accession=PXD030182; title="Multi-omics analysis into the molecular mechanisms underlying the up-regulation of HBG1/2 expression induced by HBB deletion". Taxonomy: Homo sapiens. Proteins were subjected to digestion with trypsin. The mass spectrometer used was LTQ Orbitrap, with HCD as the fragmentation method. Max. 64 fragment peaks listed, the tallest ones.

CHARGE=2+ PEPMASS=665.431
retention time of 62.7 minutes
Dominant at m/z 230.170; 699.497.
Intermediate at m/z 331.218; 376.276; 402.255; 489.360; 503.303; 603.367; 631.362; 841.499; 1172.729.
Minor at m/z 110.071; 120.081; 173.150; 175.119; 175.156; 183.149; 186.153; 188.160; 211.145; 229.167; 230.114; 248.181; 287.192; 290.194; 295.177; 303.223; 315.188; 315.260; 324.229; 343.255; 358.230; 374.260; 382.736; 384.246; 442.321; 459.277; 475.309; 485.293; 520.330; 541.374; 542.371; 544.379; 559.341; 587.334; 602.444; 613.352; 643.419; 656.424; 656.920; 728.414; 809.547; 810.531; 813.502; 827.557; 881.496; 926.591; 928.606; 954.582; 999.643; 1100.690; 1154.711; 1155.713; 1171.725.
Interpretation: [+229.1629]-TATQPLLK[+229.1629] (99%)
Mods: a TMT 6/10/11-plex tag on the N-terminus and a TMT 6/10/11-plex tag on K8 | Elemental formula: C55[13C]8H110N12[15N]2O16 | Backbone bonds with an ion: 7 of 7 | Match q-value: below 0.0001 | Source protein: Solute carrier family 12 member 2 (SLC12A2, P55011) | Protein positions: 984-991 | Organism: Homo sapiens | Stretches of unproven order: none
Interpreted peaks: 376.276 is y1, 489.360 is y2, 602.444 is y3, 699.497 is y4, 827.557 is y5, 928.606 is y6, 999.643 is y7, 331.218 is b1, 402.255 is b2, 503.303 is b3, 631.362 is b4, 728.414 is b5, 841.499 is b6, 954.582 is b7, 810.531 is y5-NH3, 384.246 is b2-H2O, 485.293 is b3-H2O, 613.352 is b4-H2O, 303.223 is a1, 374.260 is a2, 475.309 is a3, 603.367 is a4, 813.502 is a6, 926.591 is a7, 656.424 is precursor-H2O^2, 656.920 is precursor-NH3^2, 183.149 is int. PL-CO, 211.145 is int. PL, 230.114 is int. TQ, 324.229 is int. PLL, 230.170 is intact tag